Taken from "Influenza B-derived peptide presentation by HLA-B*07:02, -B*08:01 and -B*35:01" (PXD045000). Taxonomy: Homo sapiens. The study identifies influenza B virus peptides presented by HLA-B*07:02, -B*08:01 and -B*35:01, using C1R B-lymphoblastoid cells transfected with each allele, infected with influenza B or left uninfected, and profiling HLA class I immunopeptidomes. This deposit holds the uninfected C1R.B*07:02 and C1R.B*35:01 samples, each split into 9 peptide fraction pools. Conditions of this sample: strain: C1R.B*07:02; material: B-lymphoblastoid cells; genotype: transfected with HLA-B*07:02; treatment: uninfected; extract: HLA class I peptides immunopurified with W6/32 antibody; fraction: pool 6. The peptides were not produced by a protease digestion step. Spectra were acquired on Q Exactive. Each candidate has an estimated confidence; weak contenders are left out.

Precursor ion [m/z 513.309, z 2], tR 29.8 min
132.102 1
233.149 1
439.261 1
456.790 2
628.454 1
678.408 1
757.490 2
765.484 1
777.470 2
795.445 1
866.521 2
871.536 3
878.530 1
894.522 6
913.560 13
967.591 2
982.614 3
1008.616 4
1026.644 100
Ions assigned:
y(1) 132.102
y(5) 628.454
y(6) 757.490
y(7) 871.536
b(7) 795.445
b(8) 894.522
a(8) 866.521
First choice: GPNELRKVL
Confidence: 0.90
Share of listed intensity explained: 11%
Bonds covered: 5 of 8
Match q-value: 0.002
Protein match: FAST kinase domain-containing protein 4 (TBRG4, Q969Z0)
Position in protein: 254-262
Protein's organism: Homo sapiens
Precursor neutral mass: 1024.603 Da
Order taken from the database: G1-P2, L5-K7